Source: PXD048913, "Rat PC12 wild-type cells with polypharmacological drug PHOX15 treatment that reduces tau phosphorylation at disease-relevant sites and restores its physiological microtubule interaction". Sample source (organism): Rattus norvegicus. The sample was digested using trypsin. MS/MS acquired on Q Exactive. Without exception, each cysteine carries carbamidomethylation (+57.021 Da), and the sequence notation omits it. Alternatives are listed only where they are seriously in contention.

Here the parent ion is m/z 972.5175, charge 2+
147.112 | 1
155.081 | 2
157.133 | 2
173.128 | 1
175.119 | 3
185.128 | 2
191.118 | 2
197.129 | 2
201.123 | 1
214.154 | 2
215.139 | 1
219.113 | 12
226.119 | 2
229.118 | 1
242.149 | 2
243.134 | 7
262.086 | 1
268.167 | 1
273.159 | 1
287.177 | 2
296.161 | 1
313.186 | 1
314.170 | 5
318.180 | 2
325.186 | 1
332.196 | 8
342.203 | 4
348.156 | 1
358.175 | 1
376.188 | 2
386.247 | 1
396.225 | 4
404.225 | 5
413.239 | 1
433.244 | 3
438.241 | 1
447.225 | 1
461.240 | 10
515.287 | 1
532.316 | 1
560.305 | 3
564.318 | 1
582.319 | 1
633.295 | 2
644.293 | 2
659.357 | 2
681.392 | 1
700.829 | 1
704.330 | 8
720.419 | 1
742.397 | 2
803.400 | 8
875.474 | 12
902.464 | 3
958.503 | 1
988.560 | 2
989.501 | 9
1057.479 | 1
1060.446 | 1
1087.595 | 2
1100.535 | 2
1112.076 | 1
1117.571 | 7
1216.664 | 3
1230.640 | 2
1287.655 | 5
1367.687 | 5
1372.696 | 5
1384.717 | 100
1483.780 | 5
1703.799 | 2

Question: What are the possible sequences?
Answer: FALEVPGLQSVVANDASAR
Conf.: confident, 99%

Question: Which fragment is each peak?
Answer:
internal PG	155.081
internal AL-CO	157.133
y1	175.119
internal AL	185.128
a2	191.118
internal VP	197.129
internal EV-CO	201.123
internal LQ-CO	214.154
internal LE-CO	215.139
b2	219.113
internal EV	229.118
internal LQ	242.149
internal LE	243.134
internal PGL	268.167
internal ALE-H2O	296.161
internal ALE	314.170
b3	332.196
internal LEV	342.203
internal PGLQ	396.225
y4	404.225
internal ALEV	413.239
a4	433.244
b4	461.240
a5	532.316
b5	560.305
y6	633.295
y7	704.330
y15²⁺	742.397
y8	803.400
y9	902.464
y10	989.501
y11-NH3	1100.535
y11	1117.571
y12	1230.640
y13	1287.655
y14-NH3	1367.687
y14	1384.717
y15	1483.780

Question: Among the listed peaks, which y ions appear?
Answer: y1, y4, y6, y7, y8, y9, y10, y11, y12, y13, y14 and y15.

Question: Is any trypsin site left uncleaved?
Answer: Zero.

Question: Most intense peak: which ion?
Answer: The peak at m/z 1384.717 belongs to y14, i.e. the last 14 residues (PGLQSVVANDASAR), charge 1+.

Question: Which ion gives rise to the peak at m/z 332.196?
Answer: m/z 332.196 is due to b3, that is, the first 3 residues (FAL), charge 1+.